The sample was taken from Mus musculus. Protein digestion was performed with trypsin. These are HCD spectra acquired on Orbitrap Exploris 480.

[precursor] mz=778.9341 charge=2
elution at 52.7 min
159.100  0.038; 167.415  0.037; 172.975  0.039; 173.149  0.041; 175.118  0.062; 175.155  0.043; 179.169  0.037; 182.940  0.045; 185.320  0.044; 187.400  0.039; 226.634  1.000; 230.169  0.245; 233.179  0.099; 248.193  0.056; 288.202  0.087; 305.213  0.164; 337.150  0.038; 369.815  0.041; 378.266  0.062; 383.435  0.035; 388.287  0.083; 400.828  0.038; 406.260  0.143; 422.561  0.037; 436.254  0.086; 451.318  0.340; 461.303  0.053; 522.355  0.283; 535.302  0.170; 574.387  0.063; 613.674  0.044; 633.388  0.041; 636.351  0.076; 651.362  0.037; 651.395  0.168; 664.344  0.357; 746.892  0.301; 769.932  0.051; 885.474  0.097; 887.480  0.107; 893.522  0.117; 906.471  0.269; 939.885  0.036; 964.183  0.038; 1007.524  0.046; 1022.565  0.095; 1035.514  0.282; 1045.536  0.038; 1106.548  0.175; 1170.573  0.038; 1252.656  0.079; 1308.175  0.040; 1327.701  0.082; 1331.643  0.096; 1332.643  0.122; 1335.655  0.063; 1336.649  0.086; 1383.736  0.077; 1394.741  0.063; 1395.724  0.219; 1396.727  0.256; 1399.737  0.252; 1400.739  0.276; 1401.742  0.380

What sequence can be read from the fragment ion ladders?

The neutral mass is 1555.854 Da for the 2+ precursor at m/z 778.9341.

y ladder from the C-terminus, baseline water + proton = 19.018:
y1 451.318: +432.300 = K(+304.21)
y2 522.355: +71.037 = A
y3 651.395: +129.040 = E
y5 893.522: +242.127 = possibly E + L/I
y6 1022.565: +129.043 = E
Step from the last y ion to MH+: 534.30 = possibly E + T, after taking off the terminal +304.21

b series, reading in from the N-terminus, initial value a proton (1.007):
b1 406.260: +405.253 = T with the terminal +304.21
b2 535.302: +129.042 = E
b3 664.344: +129.042 = E
b5 906.471: +242.127 = possibly E + L/I
b6 1035.514: +129.043 = E
b7 1106.548: +71.034 = A
Beyond the last b ion, up to the whole peptide (MH+, less water): 432.30 = K(+304.21)

Putting the steps together: [TMTpro]-TEE[242.127 Da]EAK[TMTpro]. This is not a full sequence.

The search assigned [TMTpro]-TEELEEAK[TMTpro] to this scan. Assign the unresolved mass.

The gap of 242.127 is LE, calculated 242.127.
Total: 1555.859 Da calculated, 1555.854 Da from the precursor.

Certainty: near certain, 99%
Explained peaks: cleaved tag (305.213); a1 (378.266); b1 (406.260); y1 (451.318); y2 (522.355); b2 (535.302); y3-H2O (633.388); a3 (636.351); y3 (651.395); b3 (664.344); p-H2O²⁺ (769.932); y5 (893.522); b5 (906.471); a6 (1007.524); y6 (1022.565); b6 (1035.514); b7 (1106.548)